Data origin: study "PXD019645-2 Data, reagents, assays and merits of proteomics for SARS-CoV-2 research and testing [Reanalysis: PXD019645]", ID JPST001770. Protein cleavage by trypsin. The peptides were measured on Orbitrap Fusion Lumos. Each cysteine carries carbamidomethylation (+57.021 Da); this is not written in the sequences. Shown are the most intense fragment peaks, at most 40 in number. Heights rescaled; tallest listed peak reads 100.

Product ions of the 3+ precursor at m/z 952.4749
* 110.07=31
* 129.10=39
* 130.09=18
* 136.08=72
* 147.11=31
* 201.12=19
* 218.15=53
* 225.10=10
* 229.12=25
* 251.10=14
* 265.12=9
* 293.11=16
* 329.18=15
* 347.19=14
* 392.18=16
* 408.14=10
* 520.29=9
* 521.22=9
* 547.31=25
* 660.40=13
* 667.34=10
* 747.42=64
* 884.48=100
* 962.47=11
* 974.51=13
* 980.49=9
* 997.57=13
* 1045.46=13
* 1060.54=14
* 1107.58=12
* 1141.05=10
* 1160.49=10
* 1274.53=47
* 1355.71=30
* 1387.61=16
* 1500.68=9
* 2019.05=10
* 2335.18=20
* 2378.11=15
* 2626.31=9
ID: LDYESQTAHDNLLTEQIHSLSIEAK
Confidence in the match: 99%
Modifications: none
Chemical formula: C123H195N33O45
Calculated mass: 2854.3985 Da
Share of listed intensity explained: 90%
Bonds covered: 19 of 24
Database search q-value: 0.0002
Residues whose order the peaks leave open: L1-D2, S5-Q6, T14-Q16, S21-I22
Identified fragments:
* 110.07=31 (imm. H)
* 129.10=39 (y1-H2O)
* 130.09=18 (y1-NH3)
* 136.08=72 (imm. Y)
* 147.11=31 (y1)
* 201.12=19 (a2)
* 218.15=53 (y2)
* 225.10=10 (int(HS))
* 229.12=25 (b2)
* 251.10=14 (?)
* 265.12=9 (int(YE-CO))
* 293.11=16 (int(YE))
* 329.18=15 (y3-H2O)
* 347.19=14 (y3)
* 392.18=16 (b3)
* 408.14=10 (int(DYE))
* 520.29=9 (?)
* 521.22=9 (b4)
* 547.31=25 (y5)
* 660.40=13 (y6)
* 667.34=10 (?)
* 747.42=64 (y7)
* 884.48=100 (y8)
* 962.47=11 (?)
* 974.51=13 (y17 2+)
* 980.49=9 (?)
* 997.57=13 (y9)
* 1045.46=13 (b9)
* 1060.54=14 (y19 2+)
* 1107.58=12 (?)
* 1141.05=10 (?)
* 1160.49=10 (b10)
* 1274.53=47 (b11)
* 1355.71=30 (y12)
* 1387.61=16 (b12)
* 1500.68=9 (b13)
* 2019.05=10 (y18)
* 2335.18=20 (y21)
* 2378.11=15 (b21-H2O)
* 2626.31=9 (?)